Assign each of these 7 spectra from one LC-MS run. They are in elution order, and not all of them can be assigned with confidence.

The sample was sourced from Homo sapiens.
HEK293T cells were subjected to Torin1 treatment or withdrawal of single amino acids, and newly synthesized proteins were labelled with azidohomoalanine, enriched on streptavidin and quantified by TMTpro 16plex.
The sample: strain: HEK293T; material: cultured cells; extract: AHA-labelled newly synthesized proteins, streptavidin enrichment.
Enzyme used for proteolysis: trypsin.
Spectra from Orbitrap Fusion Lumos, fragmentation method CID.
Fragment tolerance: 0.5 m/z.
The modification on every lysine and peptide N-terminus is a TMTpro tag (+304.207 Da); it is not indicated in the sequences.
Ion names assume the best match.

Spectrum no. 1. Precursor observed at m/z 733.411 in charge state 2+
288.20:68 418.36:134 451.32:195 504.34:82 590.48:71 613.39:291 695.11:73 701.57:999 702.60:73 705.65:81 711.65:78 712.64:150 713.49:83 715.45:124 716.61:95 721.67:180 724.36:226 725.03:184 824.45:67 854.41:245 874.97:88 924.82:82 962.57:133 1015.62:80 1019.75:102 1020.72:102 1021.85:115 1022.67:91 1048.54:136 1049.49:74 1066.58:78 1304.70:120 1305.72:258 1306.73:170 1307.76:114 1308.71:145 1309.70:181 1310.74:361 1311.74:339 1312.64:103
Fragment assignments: y2+ +LR = 288.20 | y4+ +SE = 504.34 | y10+ = 1048.54 | b1+ +L = 418.36 | b7+ = 962.57 | precursor-H2O++ = 724.36
Top hit: LITGASDSELR [90%]
Theoretical neutral mass: 1464.8109 Da | Source protein: WD repeat-containing protein 3 (WDR3, Q9UNX4) | Order taken from the database: I2-D7, S8-E9, L10-R11

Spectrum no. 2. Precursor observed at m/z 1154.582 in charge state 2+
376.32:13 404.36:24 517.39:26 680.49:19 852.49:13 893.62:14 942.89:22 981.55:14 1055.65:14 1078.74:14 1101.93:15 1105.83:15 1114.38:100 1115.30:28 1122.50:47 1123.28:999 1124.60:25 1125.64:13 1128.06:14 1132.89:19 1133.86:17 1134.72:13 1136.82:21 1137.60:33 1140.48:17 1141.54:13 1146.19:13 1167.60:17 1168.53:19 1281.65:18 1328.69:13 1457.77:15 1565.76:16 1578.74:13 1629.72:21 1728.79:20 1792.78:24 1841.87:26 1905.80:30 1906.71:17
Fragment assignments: y6+ = 852.49 | y7+ +E = 981.55 | b1+ +V = 404.36 | b2+ +L = 517.39 | b7-NH3+ = 1124.60 | b7-NH3+ M+1 = 1125.64
Top hit: VLYSNM[Oxidation]LGEENTYLWR [90%]
Theoretical neutral mass: 2307.1530 Da | Source protein: Solute carrier family 25 member 3 (SLC25A3, Q00325) | Order taken from the database: Y3-E9, N11-R16

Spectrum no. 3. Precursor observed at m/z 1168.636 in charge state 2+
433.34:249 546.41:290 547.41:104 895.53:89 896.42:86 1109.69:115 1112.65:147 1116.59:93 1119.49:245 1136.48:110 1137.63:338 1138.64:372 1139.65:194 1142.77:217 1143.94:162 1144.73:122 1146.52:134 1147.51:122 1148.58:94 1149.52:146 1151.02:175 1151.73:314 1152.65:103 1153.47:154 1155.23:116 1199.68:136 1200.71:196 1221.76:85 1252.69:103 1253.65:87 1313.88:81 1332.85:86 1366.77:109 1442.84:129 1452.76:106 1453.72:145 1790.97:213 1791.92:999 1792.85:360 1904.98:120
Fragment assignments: y8+ = 895.53 | y10+ +LE = 1137.63 | y11+ +D = 1252.69 | y13+ +SL = 1452.76 | y16+ +PLQ = 1790.97 | b1+ +Q = 433.34 | b2+ +I = 546.41 | b8+ = 1199.68 | y11+ M+1 = 1253.65
Top hit: QIPLQSLDLEFGSGFQPR [90%]
Theoretical neutral mass: 2335.2497 Da | Source protein: ER membrane protein complex subunit 1 (EMC1, Q8N766) | Order taken from the database: P3-Q5, S6-L7, L9-E10, F11-R18

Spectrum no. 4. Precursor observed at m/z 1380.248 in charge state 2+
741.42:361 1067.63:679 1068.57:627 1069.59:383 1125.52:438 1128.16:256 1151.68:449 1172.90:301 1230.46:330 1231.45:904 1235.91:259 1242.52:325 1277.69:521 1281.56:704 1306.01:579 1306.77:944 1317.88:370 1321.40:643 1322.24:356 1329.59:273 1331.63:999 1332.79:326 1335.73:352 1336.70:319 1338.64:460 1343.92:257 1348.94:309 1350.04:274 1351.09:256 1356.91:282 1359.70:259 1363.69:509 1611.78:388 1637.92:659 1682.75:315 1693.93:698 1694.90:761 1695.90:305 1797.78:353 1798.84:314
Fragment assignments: y11+ = 1335.73 | b7+ = 1067.63 | b9+ +PL = 1277.69 | y11+ M+1 = 1336.70
Top hit: TEVNGFDPLFNAITGLNGSGK [60%]

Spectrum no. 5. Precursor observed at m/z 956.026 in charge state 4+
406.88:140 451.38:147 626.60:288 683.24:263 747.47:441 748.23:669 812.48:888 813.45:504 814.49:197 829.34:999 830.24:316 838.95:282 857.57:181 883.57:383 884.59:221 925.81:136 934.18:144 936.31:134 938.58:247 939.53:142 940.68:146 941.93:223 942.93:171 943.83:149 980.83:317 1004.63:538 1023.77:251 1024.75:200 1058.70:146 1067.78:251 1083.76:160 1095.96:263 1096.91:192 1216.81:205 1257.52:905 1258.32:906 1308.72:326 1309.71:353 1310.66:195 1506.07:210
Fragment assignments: y8+ = 812.48 | y8++ = 406.88 | y9+ +A = 883.57 | y14+ = 1308.72 | b7+ = 1067.78 | b9++ +AL = 626.60 | b10++ +L = 683.24 | b11++ +E = 747.47 | b12++ +Y = 829.34 | b15++ +PEY = 1023.77 | b17++ +SG = 1095.96 | b20++ +PLL = 1257.52 | a6+ = 938.58 | y8+ M+1 = 813.45 | y9+ M+1 = 884.59
Top hit: LLHINATALLEYPEYSGPLLPASAVAPGPSALDR [90%]
Theoretical neutral mass: 3820.0736 Da | Source protein: FAST kinase domain-containing protein 4 (TBRG4, Q969Z0) | Order taken from the database: L1-T7, A8-L9, P13-Y15, S16-G17, P18-L20, P21-V25, P27-R34

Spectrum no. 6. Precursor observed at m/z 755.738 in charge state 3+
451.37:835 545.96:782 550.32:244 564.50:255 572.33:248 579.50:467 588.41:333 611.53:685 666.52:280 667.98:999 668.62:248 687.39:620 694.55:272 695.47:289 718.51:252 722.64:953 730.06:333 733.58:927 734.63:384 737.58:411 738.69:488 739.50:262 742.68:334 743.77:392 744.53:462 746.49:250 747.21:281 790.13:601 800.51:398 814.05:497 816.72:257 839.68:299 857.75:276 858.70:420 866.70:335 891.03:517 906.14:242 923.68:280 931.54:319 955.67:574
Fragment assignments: y4+ = 572.33 | y5+ +D = 687.39 | y6+ +L = 800.51 | y7+ +M = 931.54 | y9++ +ML = 588.41 | b4+ = 718.51 | b8++ = 545.96 | b9++ +M = 611.53 | b10++ +L = 667.98 | b11++ +M = 733.58 | b12++ +L = 790.13 | b14++ +DS = 891.03
Top hit: TAQLTSLAMLMLDSFYR [90%]
Theoretical neutral mass: 2264.1870 Da | Source protein: Myotubularin (MTM1, Q13496) | Order taken from the database: T1-L4, T5-A8, F15-R17

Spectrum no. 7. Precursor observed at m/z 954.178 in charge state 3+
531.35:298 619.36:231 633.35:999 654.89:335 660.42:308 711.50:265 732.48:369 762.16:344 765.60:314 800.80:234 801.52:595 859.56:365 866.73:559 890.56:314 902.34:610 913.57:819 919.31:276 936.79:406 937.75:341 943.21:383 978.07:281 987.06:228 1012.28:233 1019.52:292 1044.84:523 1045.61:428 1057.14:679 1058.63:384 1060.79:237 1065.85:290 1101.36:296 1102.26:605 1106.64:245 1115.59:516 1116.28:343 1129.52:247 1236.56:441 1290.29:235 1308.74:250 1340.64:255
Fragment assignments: y4+ = 531.35 | y5+ +E = 660.42 | y8+ +VWL = 1058.63 | y9+ +A = 1129.52 | b3+ +VND = 633.35 | b5+ +LL = 859.56 | b13++ = 866.73 | b14++ +A = 902.34 | b16++ +VW = 1044.84 | b17++ +L = 1101.36
Top hit: VNDLLWNADSSVLAVWLEDLQR [90%]
Theoretical neutral mass: 2859.5091 Da | Source protein: Elongator complex protein 1 (ELP1, O95163) | Order taken from the database: V1-D3, W6-L13, V15-W16, D19-R22